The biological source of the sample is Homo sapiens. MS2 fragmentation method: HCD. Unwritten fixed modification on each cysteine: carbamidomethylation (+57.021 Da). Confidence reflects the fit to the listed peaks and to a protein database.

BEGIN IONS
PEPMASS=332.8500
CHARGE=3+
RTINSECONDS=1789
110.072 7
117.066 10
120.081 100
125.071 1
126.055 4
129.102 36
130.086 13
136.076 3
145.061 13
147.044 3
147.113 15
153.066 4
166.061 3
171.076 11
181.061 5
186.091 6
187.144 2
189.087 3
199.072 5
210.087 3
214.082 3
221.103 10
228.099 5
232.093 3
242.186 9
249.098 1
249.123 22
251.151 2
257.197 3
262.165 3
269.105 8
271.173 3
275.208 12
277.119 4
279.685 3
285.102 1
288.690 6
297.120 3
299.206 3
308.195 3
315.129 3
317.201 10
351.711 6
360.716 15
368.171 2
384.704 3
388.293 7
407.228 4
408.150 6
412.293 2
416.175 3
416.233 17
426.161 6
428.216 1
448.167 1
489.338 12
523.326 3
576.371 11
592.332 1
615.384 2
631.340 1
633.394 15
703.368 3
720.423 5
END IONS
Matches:
- FESGSTLKK 99%
PTMs: none | Elemental formula: C44H73N11O15 | Cleavages seen: 7 of 8 | Protein match: Ubiquitin carboxyl-terminal hydrolase isozyme L3 (UCHL3, P15374) | Protein positions: 113-121
Peaks accounted for: 120.081 F immonium, 129.102 y1-H2O, 249.123 a2, 416.233 y8-H2O 2+, 360.716 y7 2+, 633.394 y6, 147.113 y1, 145.061 internal-SG, 130.086 y1-NH3, 489.338 y4, 275.208 y2, 171.076 internal-ST-H2O, 576.371 y5, 317.201 y6 2+, 117.066 internal-SG-CO, 242.186 internal-LK, 388.293 y3, 351.711 y7-H2O 2+, 288.690 y5 2+, 720.423 y7, 277.119 b2, 257.197 y2-H2O, 189.087 internal-ST, 279.685 y5-H2O 2+, 232.093 internal-SGS, 214.082 internal-SGS-H2O, 308.195 y6-H2O 2+, 615.384 y6-H2O